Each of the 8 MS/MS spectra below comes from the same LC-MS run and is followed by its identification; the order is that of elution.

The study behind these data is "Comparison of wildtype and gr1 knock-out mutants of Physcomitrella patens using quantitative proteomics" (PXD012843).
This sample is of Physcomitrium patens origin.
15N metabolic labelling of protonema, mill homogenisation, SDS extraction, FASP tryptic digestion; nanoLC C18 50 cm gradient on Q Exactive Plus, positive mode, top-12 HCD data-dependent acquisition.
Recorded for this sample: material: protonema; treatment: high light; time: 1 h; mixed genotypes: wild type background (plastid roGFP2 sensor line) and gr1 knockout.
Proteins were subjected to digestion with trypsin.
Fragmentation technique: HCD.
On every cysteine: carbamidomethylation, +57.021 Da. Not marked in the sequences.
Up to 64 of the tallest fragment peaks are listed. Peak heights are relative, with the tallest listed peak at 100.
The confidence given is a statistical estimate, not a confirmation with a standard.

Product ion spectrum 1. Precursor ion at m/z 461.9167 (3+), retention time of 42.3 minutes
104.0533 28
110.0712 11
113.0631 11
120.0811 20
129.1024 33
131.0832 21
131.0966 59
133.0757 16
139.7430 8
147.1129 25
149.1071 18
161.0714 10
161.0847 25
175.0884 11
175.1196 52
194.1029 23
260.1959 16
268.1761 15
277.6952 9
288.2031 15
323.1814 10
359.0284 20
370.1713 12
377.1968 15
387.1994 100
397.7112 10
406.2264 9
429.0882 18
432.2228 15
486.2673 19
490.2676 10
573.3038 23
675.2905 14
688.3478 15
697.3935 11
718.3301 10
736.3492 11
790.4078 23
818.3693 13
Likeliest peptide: KRPSLDNSVPDR
Conf.: 90%
Share of listed intensity explained: 36%
Assigned peaks:
mz,ion
175.1196,y1
194.1029,y3²⁺
268.1761,b2-NH3
370.1713,y3-NH3
387.1994,y3
397.7112,b7-NH3²⁺
406.2264,b7²⁺
486.2673,y4
490.2676,b9-H2O²⁺
573.3038,y5
697.3935,b6

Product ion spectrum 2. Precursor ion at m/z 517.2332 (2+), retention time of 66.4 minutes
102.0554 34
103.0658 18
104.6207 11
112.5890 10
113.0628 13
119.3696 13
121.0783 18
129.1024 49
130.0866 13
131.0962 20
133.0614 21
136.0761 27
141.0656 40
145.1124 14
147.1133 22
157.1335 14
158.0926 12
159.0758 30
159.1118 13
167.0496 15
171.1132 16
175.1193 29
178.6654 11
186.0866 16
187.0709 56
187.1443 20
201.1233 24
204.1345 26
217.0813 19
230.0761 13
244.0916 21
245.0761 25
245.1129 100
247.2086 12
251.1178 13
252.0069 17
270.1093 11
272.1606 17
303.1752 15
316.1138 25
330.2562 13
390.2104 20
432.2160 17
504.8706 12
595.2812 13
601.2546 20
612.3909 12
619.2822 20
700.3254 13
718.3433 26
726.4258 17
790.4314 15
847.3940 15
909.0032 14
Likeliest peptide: ADEVDNWGK
Conf.: 99%
Share of listed intensity explained: 30%
Assigned peaks:
mz,ion
102.0554,imm(E)
129.1024,y1-H2O
130.0866,y1-NH3
147.1133,y1
159.0758,a2
187.0709,b2
204.1345,y2
316.1138,b3
390.2104,y3
619.2822,y5
718.3433,y6
847.3940,y7

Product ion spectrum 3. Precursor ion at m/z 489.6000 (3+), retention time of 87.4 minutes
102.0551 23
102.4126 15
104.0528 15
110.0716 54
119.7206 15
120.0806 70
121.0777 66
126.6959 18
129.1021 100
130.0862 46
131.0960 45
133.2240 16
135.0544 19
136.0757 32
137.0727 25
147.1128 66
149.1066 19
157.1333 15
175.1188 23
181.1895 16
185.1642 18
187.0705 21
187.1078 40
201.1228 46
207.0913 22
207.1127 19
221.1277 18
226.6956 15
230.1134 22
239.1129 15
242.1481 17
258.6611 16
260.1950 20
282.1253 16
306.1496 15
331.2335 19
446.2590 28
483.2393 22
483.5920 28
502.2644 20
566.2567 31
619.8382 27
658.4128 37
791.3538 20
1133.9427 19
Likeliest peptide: EVHEADKLVDAIK
Conf.: 99%
Share of listed intensity explained: 43%
Assigned peaks:
mz,ion
102.0551,a1
110.0716,imm(H)
129.1021,y1-H2O
130.0862,y1-NH3
147.1128,y1
201.1228,a2
260.1950,y2
331.2335,y3
446.2590,y4
483.5920,p-H2O³⁺
502.2644,b9-H2O²⁺
566.2567,b5
619.8382,y11²⁺
658.4128,y6

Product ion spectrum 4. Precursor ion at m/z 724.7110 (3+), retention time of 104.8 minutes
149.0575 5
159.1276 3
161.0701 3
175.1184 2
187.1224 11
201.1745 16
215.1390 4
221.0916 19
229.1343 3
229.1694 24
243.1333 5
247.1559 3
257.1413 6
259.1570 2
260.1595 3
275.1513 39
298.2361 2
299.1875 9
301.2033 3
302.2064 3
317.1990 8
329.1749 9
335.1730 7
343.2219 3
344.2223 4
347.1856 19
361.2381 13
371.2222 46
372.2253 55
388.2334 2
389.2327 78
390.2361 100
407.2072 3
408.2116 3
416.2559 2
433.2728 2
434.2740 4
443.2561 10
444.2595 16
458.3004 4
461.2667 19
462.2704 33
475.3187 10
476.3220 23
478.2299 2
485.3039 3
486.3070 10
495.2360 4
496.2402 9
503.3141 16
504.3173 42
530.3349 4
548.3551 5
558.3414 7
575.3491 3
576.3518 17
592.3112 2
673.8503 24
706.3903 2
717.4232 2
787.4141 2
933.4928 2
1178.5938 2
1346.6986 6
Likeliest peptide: LEENLGAVPAGSTTDSEVVKR
Conf.: 90%
Share of listed intensity explained: 7%
Assigned peaks:
mz,ion
175.1184,y1
215.1390,a2
243.1333,b2
408.2116,y7-NH3²⁺
673.8503,y13²⁺
717.4232,y6
787.4141,y16²⁺
933.4928,y8
1178.5938,y11
1346.6986,y13

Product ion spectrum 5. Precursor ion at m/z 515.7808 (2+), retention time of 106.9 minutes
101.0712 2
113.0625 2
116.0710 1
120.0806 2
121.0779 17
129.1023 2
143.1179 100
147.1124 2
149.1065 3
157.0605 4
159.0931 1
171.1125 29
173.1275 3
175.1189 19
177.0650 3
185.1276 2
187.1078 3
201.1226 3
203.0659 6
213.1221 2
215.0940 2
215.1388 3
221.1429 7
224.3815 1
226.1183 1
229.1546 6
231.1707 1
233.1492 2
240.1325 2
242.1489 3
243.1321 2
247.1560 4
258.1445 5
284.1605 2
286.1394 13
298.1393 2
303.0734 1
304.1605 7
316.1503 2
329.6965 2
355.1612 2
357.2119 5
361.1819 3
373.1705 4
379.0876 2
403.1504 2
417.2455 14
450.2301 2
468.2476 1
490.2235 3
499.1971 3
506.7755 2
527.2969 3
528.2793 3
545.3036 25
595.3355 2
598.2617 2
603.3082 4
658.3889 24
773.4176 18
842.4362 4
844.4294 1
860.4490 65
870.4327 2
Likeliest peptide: GLSDLQLER
Conf.: 99%
Share of listed intensity explained: 75%
Assigned peaks:
mz,ion
101.0712,imm(Q)
143.1179,a2
171.1125,b2
173.1275,int(LS-CO)
175.1189,y1
201.1226,int(LS)
203.0659,int(SD)
215.1388,int(LE-CO)
240.1325,b3-H2O
242.1489,int(LQ)
243.1321,int(LE)
258.1445,b3
298.1393,int(LSD-H2O)
304.1605,y2
316.1503,int(LSD)
329.6965,y5²⁺
355.1612,b4-H2O
373.1705,b4
417.2455,y3
468.2476,b5-H2O
506.7755,p-H2O²⁺
527.2969,y4-H2O
528.2793,y4-NH3
545.3036,y4
658.3889,y5
773.4176,y6
842.4362,y7-H2O
860.4490,y7

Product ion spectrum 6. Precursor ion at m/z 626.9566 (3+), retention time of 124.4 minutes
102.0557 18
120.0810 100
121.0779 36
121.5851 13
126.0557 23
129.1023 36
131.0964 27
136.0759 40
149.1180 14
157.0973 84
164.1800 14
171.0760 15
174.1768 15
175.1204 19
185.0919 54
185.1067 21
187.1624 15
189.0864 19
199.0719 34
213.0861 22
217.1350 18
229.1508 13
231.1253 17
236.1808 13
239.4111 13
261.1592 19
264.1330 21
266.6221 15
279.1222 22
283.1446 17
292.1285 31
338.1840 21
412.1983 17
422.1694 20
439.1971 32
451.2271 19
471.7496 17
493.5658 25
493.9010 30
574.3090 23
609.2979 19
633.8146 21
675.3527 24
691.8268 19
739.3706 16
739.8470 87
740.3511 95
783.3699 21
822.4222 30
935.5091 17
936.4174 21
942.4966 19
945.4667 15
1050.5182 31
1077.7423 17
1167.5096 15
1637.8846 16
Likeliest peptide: ESPSPDSDELFTHVYR
Conf.: 99%
Share of listed intensity explained: 38%
Assigned peaks:
mz,ion
102.0557,a1
120.0810,imm(F)
136.0759,imm(Y)
175.1204,y1
189.0864,a2
199.0719,b2-H2O
338.1840,y2
574.3090,y4
633.8146,y10²⁺
675.3527,y5
739.8470,y12²⁺
740.3511,y12²⁺+i
783.3699,y13²⁺
822.4222,y6
935.5091,y7

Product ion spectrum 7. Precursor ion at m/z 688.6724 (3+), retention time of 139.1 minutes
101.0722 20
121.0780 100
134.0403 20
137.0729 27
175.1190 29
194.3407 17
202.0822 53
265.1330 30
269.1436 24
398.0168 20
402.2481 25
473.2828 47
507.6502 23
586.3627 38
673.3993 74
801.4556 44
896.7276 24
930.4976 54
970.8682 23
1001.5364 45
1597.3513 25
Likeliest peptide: SNEAYAEAGGIAEQSIAQVR
Conf.: 90%
Share of listed intensity explained: 56%
Assigned peaks:
mz,ion
101.0722,imm(Q)
175.1190,y1
202.0822,b2
402.2481,y3
473.2828,y4
586.3627,y5
673.3993,y6
801.4556,y7
930.4976,y8
1001.5364,y9

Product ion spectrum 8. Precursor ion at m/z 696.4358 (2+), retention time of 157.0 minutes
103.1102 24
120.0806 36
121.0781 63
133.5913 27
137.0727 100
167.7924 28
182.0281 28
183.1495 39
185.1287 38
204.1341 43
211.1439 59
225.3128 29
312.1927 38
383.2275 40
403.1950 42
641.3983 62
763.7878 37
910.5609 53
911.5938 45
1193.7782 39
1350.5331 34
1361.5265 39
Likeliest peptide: TPLAVGLVGPGLIGK
Conf.: 90%
Share of listed intensity explained: 29%
Assigned peaks:
mz,ion
204.1341,y2
312.1927,b3
383.2275,b4
641.3983,y7
910.5609,y10
1193.7782,y13